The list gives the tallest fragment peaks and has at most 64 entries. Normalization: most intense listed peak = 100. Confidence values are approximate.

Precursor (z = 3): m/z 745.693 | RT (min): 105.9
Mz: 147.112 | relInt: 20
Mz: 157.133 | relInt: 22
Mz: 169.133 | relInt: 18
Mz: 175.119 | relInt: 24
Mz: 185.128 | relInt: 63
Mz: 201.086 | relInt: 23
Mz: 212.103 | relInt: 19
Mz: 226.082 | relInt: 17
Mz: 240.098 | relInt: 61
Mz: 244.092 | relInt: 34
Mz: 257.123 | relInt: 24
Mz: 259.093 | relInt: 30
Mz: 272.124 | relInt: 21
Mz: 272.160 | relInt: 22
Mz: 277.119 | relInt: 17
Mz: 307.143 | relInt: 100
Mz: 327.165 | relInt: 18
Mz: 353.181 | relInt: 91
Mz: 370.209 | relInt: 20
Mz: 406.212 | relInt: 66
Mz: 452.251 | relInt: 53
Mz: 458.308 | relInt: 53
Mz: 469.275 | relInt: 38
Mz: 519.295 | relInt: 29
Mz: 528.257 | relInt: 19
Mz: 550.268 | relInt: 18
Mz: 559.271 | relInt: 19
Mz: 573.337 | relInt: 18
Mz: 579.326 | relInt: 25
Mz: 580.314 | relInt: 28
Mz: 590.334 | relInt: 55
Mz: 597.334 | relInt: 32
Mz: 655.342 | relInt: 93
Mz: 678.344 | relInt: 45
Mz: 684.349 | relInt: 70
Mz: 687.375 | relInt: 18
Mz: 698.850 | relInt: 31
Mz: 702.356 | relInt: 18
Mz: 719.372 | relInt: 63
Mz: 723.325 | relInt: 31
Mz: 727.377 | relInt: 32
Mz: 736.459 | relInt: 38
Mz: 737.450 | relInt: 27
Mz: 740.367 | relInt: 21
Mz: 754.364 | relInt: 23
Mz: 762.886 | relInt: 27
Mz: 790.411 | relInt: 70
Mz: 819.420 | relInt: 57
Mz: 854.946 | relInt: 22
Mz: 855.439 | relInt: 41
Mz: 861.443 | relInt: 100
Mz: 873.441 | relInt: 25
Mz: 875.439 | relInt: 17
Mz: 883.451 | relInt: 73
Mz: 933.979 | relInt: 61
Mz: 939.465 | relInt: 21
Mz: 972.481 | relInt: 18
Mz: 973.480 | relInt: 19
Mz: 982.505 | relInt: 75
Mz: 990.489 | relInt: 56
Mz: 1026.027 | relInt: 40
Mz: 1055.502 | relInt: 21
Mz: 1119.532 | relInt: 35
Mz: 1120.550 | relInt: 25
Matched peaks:
147.112,y1
307.143,y2
406.212,y3
519.295,y4
590.334,y5
719.372,y6
790.411,y7
861.443,y8
990.489,y9
1119.532,y10
257.123,b2
370.209,b3
469.275,b4
597.334,b5
873.441,b7
702.356,y6-17
972.481,y9-18
240.098,b2-17
353.181,b3-17
452.251,b4-17
579.326,b5-18
580.314,b5-17
727.377,b6-17
855.439,b7-18
157.133,internal-AL-28
185.128,internal-AL
201.086,internal-EA
226.082,internal-EN-18
244.092,internal-EN
259.093,internal-EE
272.124,internal-EAA
277.119,internal-FE
973.480,y9-18 M+1
First choice: (cam)-QALVQFENEEEAAEALVC(cam)K
Probability correct: 50%
Not ruled out: something else [50%]

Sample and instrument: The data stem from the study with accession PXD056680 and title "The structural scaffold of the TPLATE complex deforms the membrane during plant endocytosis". Origin (species): Arabidopsis thaliana. The study determines the structure and flexibility of the plant TPLATE endocytic complex by integrative structural approaches including crosslinking mass spectrometry. Proteolysis: trypsin.